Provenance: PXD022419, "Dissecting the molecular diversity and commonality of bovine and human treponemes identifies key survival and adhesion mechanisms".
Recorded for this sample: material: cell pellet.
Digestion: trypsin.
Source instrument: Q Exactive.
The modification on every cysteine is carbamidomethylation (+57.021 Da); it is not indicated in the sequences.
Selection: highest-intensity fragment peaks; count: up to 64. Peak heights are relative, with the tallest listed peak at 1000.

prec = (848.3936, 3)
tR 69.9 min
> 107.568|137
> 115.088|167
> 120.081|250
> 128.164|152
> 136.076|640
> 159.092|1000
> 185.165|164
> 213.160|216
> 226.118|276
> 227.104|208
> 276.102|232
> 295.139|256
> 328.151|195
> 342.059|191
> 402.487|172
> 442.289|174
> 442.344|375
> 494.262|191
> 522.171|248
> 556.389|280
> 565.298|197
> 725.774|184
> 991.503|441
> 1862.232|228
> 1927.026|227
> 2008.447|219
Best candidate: M[+15.9949]QMDLANPQSAYWPETVAAFEK
Confidence in the match: 55%
Explained peaks: immonium F = 120.08, immonium Y = 136.08, immonium W = 159.09, PQ internal = 226.12, PE internal = 227.10, b2 = 276.10, PET internal = 328.15, y4 = 494.26, b4 = 522.17, y5 = 565.30, y9 = 991.50